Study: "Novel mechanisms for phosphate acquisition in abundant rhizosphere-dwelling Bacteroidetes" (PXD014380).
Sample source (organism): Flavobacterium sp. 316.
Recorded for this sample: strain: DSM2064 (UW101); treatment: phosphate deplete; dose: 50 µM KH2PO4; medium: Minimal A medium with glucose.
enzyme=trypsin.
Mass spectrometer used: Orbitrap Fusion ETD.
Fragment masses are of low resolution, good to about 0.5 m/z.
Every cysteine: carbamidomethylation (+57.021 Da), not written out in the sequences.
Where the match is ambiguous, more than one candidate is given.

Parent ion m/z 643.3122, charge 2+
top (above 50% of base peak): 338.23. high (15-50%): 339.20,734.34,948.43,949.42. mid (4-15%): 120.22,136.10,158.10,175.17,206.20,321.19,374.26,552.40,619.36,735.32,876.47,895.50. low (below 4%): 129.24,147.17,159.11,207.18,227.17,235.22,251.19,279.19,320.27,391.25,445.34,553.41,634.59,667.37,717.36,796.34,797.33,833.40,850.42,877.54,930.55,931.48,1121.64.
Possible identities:
- FSRVEDVDYR (confidence 0.99)
Modifications: none
Formula: C56H84N16O19
Monoisotopic mass: 1284.6099 Da
Mass error: -0.0 ppm
Matched intensity: 81%
Backbone bonds with an ion: 8 of 9
Neutral mass: 1284.610 Da
Order not shown by the fragments: F1-S2
Fragment assignments:
m/z 136.10: immonium Y
m/z 158.10: y1-17
m/z 175.17: y1
m/z 235.22: b2
m/z 320.27: y2-18
m/z 321.19: y2-17
m/z 338.23: y2
m/z 374.26: b3-17
m/z 391.25: b3
m/z 552.40: y4
m/z 553.41: y4 13C
m/z 619.36: b5
m/z 667.37: y5
m/z 717.36: b6-17
m/z 734.34: b6
m/z 735.32: b6 13C
m/z 796.34: y6
m/z 797.33: y6 13C
m/z 833.40: b7
m/z 895.50: y7
m/z 930.55: b8-18
m/z 948.43: b8
m/z 949.42: b8 13C